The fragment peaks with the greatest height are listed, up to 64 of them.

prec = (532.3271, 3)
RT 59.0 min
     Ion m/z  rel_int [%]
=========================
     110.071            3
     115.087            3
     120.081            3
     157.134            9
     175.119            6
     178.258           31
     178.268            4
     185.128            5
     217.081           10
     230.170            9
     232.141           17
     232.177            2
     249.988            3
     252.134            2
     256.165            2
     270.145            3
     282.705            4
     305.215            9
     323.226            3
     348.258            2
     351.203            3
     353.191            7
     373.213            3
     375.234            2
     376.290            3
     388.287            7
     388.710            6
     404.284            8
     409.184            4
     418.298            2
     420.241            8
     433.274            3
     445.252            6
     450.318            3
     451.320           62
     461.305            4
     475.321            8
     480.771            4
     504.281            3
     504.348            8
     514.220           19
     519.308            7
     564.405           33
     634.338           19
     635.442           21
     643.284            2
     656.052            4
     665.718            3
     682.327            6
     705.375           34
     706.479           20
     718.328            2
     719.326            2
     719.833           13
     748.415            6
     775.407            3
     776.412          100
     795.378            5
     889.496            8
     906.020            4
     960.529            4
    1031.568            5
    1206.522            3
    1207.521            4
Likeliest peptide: (tmtpro)-DVN(deam)AAIAAIK(tmtpro)
Confidence: 99%
Modifications: a TMTpro tag on the N-terminus, deamidation on N3 and a TMTpro tag on K10
Error: +0.5 ppm
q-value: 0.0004
From protein: Tubulin alpha-4A chain (Tuba4a, P68368)
Location: 327-336
Protein's organism: Mus musculus
Explained peaks: y1 +K(tmtpro) = 451.320; y2 +I = 564.405; y2 2+ = 282.705; y3 +A = 635.442; y4 +A = 706.479; b1 +(tmtpro)-D = 420.241; b2 +V = 519.308; b3 +N(deam) = 634.338; b4 +A = 705.375; b5 +A = 776.412; b6 +I = 889.496; b7 +A = 960.529; b8 +A = 1031.568; a5 = 748.415; int(AI-CO) = 157.134; int(AI) = 185.128; int(AAI) = 256.165; cleaved tag = 305.215

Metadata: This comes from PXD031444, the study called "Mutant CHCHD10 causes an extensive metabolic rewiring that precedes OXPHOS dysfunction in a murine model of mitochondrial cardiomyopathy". The sample originates from Mus musculus. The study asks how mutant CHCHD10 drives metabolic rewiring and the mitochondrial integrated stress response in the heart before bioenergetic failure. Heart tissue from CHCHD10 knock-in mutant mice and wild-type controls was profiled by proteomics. Sample details: material: heart. Protein cleavage by trypsin. Setup: Orbitrap Fusion Lumos, HCD.